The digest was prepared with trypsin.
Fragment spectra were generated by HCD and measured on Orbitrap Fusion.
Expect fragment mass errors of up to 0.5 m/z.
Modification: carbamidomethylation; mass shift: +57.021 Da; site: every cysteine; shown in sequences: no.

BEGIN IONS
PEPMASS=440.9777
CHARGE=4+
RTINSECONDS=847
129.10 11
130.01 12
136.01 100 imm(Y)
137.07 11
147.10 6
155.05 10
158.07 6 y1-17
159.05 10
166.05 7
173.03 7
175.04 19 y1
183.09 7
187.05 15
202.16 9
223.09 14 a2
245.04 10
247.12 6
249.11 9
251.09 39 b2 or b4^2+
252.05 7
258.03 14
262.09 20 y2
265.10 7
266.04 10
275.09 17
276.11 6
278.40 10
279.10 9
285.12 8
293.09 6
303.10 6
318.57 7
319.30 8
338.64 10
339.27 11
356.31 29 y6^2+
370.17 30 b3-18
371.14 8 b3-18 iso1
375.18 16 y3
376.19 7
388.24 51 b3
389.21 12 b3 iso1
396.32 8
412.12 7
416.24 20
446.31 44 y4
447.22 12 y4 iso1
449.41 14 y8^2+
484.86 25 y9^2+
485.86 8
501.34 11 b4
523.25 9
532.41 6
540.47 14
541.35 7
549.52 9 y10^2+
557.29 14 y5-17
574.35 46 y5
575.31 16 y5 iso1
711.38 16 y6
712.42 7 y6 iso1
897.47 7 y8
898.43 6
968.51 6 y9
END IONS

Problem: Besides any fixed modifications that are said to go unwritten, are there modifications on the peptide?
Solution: No modifications to list.

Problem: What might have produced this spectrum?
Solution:
  LHHLYEAGEHQALSR 99%

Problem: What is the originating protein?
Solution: Epididymis-specific alpha-mannosidase (MAN2B2, Q28949), residues 902 to 916 (not unique: other genes encoding it, 3).